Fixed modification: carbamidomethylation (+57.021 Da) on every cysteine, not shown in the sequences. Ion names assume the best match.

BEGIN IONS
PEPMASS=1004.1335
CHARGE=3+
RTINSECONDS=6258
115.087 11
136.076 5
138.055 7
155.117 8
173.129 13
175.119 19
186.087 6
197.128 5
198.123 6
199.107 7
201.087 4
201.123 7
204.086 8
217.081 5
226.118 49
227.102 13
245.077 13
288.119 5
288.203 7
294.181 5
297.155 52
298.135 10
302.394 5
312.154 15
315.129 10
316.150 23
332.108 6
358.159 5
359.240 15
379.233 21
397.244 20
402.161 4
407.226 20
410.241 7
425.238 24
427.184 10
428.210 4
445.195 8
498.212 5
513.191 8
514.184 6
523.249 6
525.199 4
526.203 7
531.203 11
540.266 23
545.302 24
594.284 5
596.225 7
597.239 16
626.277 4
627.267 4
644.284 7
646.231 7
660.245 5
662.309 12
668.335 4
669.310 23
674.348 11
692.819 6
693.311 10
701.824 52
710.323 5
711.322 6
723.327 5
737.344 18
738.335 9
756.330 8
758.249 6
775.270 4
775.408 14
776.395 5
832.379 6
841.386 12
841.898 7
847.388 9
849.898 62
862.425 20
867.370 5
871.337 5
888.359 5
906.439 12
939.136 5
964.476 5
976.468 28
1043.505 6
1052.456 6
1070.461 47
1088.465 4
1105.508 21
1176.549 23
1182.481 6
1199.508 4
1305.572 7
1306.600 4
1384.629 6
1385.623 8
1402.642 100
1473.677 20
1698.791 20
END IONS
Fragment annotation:
* 175.119 = y1 +R
* 288.203 = y2 +L
* 359.240 = y3 +A
* 545.302 = y5 +GE
* 674.348 = y6 +E
* 862.425 = y8 +ST
* 976.468 = y9 +N
* 1105.508 = y10 +E
* 1176.549 = y11 +A
* 1402.642 = y13 +PE
* 701.824 = y13^2+
* 1473.677 = y14 +A
* 737.344 = y14^2+
* 1698.791 = y16 +PQ
* 849.898 = y16^2+
* 906.439 = y17^2+ +L
* 312.154 = b3 +[Gln->pyro-Glu]-QIS
* 425.238 = b4 +I
* 540.266 = b5 +D
* 669.310 = b6 +E
* 1070.461 = b10
* 1199.508 = b11 +E
* 1384.629 = y13-18
* 1385.623 = y13-17
* 692.819 = y13-18^2+
* 693.311 = y13-17^2+
* 841.386 = y16-17^2+
* 407.226 = b4-18
* 738.335 = b7-18
* 867.370 = b8-18
* 1052.456 = b10-18
* 1182.481 = b11-17
* 197.128 = a2
* 397.244 = a4
* 173.129 = internal IS-28
* 186.087 = internal NA
* 198.123 = internal PQ-28
* 199.107 = internal PE-28
* 201.087 = internal AE
* 201.123 = internal IS
* 217.081 = internal ES
* 226.118 = internal PQ
* 227.102 = internal PE
* 245.077 = internal DE
* 288.119 = internal TEG
* 297.155 = internal PQA
* 298.135 = internal APE
* 315.129 = internal ENA
* 316.150 = internal SID
* 332.108 = internal DES
* 358.159 = internal IDE
* 402.161 = internal SENA
* 410.241 = internal LPQA
* 427.184 = internal PEAE
* 428.210 = internal NAEL
* 445.195 = internal SIDE
* 523.249 = internal PQAPE
* 594.284 = internal PQAPEA
* 841.898 = y16-17^2+ isotope
Likeliest peptide: [Gln->pyro-Glu]-QISIDESENAELPQAPEAENSTEGEALR (near certain, 99%)
Theoretical neutral mass: 3009.3687 Da; Precursor mass error: +3.3 ppm; Bond coverage: 18 of 27; Residues the ladder does not order: Q1-S3, S7-A10, P13-Q14, P16-E17, S21-T22, G24-E25

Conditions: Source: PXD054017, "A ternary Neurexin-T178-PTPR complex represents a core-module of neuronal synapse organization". Species in the dataset: Mus musculus and Rattus norvegicus. The sample: material: brain membrane fraction; treatment: none (input membranes); method: Q Exactive HF-X, HCD top25. The protease used was trypsin. The peptide ions were fragmented by HCD.